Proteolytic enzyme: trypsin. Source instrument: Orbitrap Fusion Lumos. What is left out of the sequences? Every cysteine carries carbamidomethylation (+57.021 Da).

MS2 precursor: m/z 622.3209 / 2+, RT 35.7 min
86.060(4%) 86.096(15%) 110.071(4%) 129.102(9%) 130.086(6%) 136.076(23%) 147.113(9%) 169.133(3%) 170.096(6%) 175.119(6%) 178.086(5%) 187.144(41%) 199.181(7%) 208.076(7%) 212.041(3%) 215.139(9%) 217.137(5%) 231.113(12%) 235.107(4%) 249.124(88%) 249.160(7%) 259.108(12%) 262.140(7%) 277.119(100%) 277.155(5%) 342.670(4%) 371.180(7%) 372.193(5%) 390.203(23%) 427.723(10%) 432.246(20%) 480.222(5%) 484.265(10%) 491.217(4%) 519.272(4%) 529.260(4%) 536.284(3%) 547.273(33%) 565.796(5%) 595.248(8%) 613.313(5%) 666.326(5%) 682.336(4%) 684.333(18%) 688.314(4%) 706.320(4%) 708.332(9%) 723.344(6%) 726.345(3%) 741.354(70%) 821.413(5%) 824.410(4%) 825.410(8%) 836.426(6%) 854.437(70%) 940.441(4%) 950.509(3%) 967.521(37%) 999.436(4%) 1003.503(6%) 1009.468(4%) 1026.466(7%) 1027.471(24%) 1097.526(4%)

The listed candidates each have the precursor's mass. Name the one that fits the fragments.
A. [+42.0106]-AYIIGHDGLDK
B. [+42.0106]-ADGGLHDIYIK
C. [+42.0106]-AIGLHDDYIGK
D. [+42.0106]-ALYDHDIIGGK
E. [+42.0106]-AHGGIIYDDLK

Candidate A: [+42.0106]-AYIIGHDGLDK. The b and y ions that match come to 16 for A, 3 for B, 3 for C, 6 for D and 3 for E.

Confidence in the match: probable, 85%
Fragment ions: 86.060 -> a1, 86.096 -> immonium L/I, 110.071 -> immonium H, 129.102 -> y1-H2O, 130.086 -> y1-NH3, 136.076 -> immonium Y, 147.113 -> y1, 249.124 -> a2, 249.160 -> YI-CO internal, 259.108 -> b2-H2O, 262.140 -> y2, 277.119 -> b2, 277.155 -> YI internal, 342.670 -> y6++, 371.180 -> y7++, 372.193 -> b3-H2O, 390.203 -> b3, 427.723 -> y8++, 432.246 -> y4, 484.265 -> y9++, 529.260 -> y5-H2O, 547.273 -> y5, 565.796 -> y10++, 613.313 -> precursor-H2O++, 666.326 -> y6-H2O, 684.333 -> y6, 723.344 -> y7-H2O, 741.354 -> y7, 836.426 -> y8-H2O, 854.437 -> y8, 967.521 -> y9, 1097.526 -> b10